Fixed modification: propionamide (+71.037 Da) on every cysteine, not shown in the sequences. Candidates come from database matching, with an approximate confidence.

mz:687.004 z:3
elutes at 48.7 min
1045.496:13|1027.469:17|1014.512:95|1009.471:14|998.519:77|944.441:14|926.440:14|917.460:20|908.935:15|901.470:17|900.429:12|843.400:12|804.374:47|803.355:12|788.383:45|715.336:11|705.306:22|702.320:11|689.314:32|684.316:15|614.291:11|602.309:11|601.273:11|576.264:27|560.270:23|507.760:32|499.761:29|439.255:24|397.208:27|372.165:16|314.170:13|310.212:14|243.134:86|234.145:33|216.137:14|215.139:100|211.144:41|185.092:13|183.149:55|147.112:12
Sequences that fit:
- LEAYHTQTTP(ox)LVEYYSK - medium, 65%
Precursor neutral mass: 2057.990 Da
Fragment matches: 147.112 (y1), 234.145 (y2), 397.208 (y3), 560.270 (y4), 689.314 (y5), 788.383 (y6), 901.470 (y7), 1014.512 (y8), 507.760 (y8^2), 908.935 (y15^2), 243.134 (b2), 314.170 (b3), 614.291 (b5), 715.336 (b6), 843.400 (b7), 944.441 (b8), 1045.496 (b9), 216.137 (y2-H2O), 900.429 (y15-NH3^2), 926.440 (b8-H2O), 215.139 (a2), 372.165 (internal-AYH)

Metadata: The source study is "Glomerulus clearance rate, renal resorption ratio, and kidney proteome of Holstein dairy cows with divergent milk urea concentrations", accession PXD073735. Sample source (organism): Bos taurus. Recorded for this sample: strain: German Holstein; material: kidney cortex and medulla; medium: total mixed ration, 15% crude protein. Protease for the digest: trypsin. Acquired on Q Exactive HF.